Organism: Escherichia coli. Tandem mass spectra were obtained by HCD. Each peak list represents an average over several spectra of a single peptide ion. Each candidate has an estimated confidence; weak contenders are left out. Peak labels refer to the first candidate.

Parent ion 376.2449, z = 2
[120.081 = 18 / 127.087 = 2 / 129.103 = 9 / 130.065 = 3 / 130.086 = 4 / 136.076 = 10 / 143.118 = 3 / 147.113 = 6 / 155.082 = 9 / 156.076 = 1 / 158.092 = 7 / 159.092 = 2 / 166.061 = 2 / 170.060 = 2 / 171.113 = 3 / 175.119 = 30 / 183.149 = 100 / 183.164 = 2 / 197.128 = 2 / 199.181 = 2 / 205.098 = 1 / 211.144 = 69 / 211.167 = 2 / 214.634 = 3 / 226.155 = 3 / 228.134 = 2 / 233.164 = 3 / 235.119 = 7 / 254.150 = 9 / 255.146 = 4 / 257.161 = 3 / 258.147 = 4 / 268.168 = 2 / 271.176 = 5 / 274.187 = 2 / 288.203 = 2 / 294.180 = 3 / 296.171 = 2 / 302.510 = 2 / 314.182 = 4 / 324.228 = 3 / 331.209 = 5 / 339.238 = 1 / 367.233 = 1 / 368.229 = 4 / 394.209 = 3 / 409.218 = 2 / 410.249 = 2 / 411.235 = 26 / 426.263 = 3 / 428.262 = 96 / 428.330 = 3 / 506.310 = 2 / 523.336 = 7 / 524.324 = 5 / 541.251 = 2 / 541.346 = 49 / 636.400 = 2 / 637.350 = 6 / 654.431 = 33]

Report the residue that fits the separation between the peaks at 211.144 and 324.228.
The two peaks differ by 113.084; this matches leucine or isoleucine (L/I), residue mass 113.084.

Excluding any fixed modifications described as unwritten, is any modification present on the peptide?
None.

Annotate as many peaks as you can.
{"127.087": "PG-CO internal", "155.082": "PG internal", "158.092": "y1-NH3", "175.119": "y1", "183.149": "a2", "211.144": "b2", "214.634": "y4^2", "254.150": "PGV internal", "257.161": "y2-NH3", "268.168": "LPG internal", "271.176": "y5^2", "274.187": "y2", "314.182": "y3-NH3", "324.228": "b3", "331.209": "y3", "367.233": "LPGV internal", "410.249": "y4-H2O", "411.235": "y4-NH3", "428.262": "y4", "524.324": "y5-NH3", "541.346": "y5", "654.431": "y6"}

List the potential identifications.
PLLPGVR
Confidence in the match: 99%

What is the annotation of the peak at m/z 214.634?
m/z 214.634 is assigned as y4^2, that is, the last 4 residues (PGVR), charge 2+.